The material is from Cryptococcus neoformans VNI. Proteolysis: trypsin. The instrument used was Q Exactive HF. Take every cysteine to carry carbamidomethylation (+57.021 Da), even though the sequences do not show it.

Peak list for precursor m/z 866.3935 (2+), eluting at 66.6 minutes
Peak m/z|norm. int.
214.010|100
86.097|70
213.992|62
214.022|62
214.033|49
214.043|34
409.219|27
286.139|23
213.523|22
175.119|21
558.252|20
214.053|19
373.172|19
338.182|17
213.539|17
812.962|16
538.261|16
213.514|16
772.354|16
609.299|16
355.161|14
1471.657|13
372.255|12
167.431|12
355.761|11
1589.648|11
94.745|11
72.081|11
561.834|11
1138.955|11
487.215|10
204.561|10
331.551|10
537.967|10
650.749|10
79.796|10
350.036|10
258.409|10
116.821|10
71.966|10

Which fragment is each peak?
86.097	imm(L/I)
175.119	y1
286.139	b3
338.182	y2
355.161	b4-H2O
373.172	b4
409.219	y3
487.215	b6
538.261	y4
558.252	b7
609.299	y5

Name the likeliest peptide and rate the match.
1. GDLSGGATTEAYAEAYR: 0.99

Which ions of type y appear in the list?
y1, y2, y3, y4 and y5.

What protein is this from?
Dienelactone hydrolase domain-containing protein (CNAG_05638, J9W219), residues 213 to 229.